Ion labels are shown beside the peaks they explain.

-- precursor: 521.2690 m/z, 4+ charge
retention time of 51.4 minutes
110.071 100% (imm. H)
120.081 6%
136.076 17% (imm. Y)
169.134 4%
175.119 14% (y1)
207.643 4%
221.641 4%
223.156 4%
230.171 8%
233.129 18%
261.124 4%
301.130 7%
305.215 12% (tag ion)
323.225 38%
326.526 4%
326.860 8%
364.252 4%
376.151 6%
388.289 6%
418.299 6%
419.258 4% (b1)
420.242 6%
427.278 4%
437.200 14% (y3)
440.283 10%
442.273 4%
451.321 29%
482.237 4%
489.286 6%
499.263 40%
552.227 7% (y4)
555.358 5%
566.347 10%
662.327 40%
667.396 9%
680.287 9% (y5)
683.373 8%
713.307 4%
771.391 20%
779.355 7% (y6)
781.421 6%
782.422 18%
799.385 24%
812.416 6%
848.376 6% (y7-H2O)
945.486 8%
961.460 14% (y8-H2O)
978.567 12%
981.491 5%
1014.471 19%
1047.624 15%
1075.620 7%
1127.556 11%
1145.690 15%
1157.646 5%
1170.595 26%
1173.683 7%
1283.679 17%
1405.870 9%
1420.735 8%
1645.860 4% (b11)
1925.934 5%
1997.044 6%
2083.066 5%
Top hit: [+304.2071]-NRLDYHISVQDMMR
Probability correct: 0.90
Elemental formula: C82[13C]7H145N25[15N]2O26S2 | Theoretical neutral mass: 2081.0471 Da | Precursor mass error: -0.1 ppm | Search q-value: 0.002 | Protein match: ATP synthase peripheral stalk subunit b, mitochondrial (Atp5pb, P19511) | Residues: 195-208 | Protein's organism: Rattus norvegicus | Order not shown by the fragments: R2-S8

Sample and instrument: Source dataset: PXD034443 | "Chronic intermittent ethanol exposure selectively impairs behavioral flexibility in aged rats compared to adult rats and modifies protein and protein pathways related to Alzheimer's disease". Organism of origin: Rattus norvegicus. Enzymatic digestion was performed using trypsin. The mass spectrometer used for acquisition was Q Exactive HF.